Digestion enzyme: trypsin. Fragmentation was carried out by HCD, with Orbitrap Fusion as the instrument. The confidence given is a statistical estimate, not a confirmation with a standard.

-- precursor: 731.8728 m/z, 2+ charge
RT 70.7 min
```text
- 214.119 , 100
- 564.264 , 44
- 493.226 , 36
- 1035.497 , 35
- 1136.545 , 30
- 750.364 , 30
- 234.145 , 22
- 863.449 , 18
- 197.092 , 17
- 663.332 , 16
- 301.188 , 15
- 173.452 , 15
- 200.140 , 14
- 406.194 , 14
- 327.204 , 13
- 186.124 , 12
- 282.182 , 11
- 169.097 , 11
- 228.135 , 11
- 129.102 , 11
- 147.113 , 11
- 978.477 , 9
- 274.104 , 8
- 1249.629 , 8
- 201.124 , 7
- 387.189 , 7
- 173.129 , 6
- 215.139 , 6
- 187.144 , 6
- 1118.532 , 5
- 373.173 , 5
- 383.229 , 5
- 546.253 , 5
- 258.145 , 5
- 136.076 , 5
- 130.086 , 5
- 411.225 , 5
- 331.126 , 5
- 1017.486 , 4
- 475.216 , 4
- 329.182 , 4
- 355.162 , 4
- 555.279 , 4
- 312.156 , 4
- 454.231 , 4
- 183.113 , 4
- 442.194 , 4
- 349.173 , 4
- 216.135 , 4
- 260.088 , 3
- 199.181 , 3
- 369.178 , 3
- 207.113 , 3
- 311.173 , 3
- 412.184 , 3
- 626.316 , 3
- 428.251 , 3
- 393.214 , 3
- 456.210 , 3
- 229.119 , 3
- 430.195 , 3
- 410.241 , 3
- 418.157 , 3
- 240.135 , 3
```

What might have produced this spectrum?
VNLTGDLSVASGDSK
Confidence: very high, 99%

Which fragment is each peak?
y1-H2O: 129.102
y1-NH3: 130.086
y1: 147.113
int. LS-CO: 173.129
int. LS-H2O: 183.113
a2: 186.124
int. LT-CO: 187.144
b2-NH3: 197.092
int. NL-CO: 200.140
int. LS: 201.124
b2: 214.119
int. LT: 215.139
y2-H2O: 216.135
int. NL: 228.135
int. DL: 229.119
y2: 234.145
int. SVA-H2O: 240.135
int. SVA: 258.145
int. SGD: 260.088
int. TGD: 274.104
int. NLT-H2O: 311.173
b3: 327.204
int. NLT: 329.182
int. ASGD: 331.126
y3: 349.173
int. GDLS: 373.173
int. LTGD: 387.189
y4: 406.194
b4-H2O: 410.241
b4-NH3: 411.225
b4: 428.251
y5-H2O: 475.216
y5: 493.226
y6-H2O: 546.253
y6: 564.264
y7: 663.332
y8: 750.364
y9: 863.449
y10: 978.477
y11-H2O: 1017.486
y11: 1035.497
y12-H2O: 1118.532
y12: 1136.545
y13: 1249.629

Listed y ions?
y1, y2, y3, y4, y5, y6, y7, y8, y9, y10, y11, y12 and y13.

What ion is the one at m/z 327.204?
m/z 327.204 is b3: the first 3 residues (VNL), charge 1+.

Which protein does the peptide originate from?
Outer membrane autotransporter barrel domain protein (HMPREF0397_1639, D5REK4), residues 2555 to 2569.